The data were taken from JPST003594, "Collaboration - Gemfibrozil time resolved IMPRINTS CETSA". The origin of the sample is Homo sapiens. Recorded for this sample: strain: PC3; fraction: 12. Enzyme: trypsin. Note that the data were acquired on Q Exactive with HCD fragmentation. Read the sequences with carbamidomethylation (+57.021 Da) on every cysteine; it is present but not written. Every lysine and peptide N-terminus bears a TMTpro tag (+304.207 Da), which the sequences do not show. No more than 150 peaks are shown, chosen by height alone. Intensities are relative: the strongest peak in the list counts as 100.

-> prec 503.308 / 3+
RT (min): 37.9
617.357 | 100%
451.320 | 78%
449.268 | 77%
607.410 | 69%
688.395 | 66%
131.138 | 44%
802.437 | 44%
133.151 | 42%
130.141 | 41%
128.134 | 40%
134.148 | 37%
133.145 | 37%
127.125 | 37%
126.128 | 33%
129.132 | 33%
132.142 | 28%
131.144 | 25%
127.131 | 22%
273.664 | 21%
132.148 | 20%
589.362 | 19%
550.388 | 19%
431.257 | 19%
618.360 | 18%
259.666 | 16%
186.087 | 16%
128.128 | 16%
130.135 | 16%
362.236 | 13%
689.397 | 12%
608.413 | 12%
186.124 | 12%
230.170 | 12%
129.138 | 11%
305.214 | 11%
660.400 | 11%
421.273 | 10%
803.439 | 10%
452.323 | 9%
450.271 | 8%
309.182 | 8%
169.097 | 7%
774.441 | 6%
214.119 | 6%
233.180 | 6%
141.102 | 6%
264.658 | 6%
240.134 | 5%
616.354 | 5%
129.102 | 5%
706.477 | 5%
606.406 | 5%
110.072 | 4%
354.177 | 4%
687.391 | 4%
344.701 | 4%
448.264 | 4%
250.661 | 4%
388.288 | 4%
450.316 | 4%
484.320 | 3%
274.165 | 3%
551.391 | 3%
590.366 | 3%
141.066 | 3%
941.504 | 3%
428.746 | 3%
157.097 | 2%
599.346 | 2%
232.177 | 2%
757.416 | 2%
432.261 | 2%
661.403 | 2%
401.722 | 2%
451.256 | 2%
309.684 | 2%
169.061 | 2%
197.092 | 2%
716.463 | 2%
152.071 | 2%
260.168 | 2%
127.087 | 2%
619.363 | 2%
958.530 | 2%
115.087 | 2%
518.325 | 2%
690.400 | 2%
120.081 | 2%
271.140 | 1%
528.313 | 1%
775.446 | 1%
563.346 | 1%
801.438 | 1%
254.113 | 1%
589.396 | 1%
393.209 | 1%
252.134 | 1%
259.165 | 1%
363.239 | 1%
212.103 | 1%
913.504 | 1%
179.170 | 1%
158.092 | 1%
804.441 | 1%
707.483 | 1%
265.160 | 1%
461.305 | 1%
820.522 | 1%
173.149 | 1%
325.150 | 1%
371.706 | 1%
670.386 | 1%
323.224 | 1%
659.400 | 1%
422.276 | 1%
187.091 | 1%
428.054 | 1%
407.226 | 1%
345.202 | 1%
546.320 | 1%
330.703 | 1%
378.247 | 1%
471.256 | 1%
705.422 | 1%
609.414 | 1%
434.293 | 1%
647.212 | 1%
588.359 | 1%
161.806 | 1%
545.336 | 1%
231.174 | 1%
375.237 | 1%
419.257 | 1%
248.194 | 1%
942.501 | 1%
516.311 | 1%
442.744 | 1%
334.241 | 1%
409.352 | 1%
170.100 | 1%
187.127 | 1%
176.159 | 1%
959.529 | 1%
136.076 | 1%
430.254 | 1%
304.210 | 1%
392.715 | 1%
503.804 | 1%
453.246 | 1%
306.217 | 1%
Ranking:
- GSPAANVGVK: 99%
Elemental formula: C54[13C]14H116N14[15N]4O19
Theoretical neutral mass: 1506.9015 Da
Intensity explained: 87%
Source protein: Transthyretin (TTR, O46375)
Protein's organism: Bos taurus
What each peak is: 126.128: reporter ion, 127.125: reporter ion, 127.131: reporter ion, 128.128: reporter ion, 128.134: reporter ion, 129.102: internal VG-CO, 129.132: reporter ion, 129.138: reporter ion, 130.135: reporter ion, 130.141: reporter ion, 131.138: reporter ion, 131.144: reporter ion, 132.142: reporter ion, 132.148: reporter ion, 133.145: reporter ion, 133.151: reporter ion, 134.148: reporter ion, 141.102: internal PA-CO, 157.097: internal VG, 158.092: internal AN-CO, 169.097: internal PA, 170.100: internal PA iso1, 186.087: internal AN, 186.124: internal NV-CO, 187.091: internal AN iso1, 187.127: internal NV-CO iso1, 214.119: internal NV, 240.134: internal PAA, 271.140: internal NVG, 304.210: y3++, 305.214: cleaved tag, 306.217: cleaved tag iso1, 334.241: a1, 354.177: internal PAAN, 362.236: b1, 363.239: b1 iso1, 421.273: a2, 422.276: a2 iso1, 431.257: b2-H2O, 432.261: b2-H2O iso1, 434.293: y1-NH3, 449.268: b2, 450.271: b2 iso1, 451.320: y1, 452.323: y1 iso1, 453.246: internal PAANV, 518.325: a3, 528.313: b3-H2O, 546.320: b3, 550.388: y2, 551.391: y2 iso1, 589.362: a4, 589.396: y3-H2O, 590.366: a4 iso1, 599.346: b4-H2O, 607.410: y3, 608.413: y3 iso1, 609.414: y3 iso2, 617.357: b4, 618.360: b4 iso1, 619.363: b4 iso2, 660.400: a5, 661.403: a5 iso1, 670.386: b5-H2O, 688.395: b5, 689.397: b5 iso1, 690.400: b5 iso2, 706.477: y4, 707.483: y4 iso1, 774.441: a6, 775.446: a6 iso1, 802.437: b6, 803.439: b6 iso1, 804.441: b6 iso2, 820.522: y5, 941.504: b8-NH3, 942.501: b8-NH3 iso1, 958.530: b8, 959.529: b8 iso1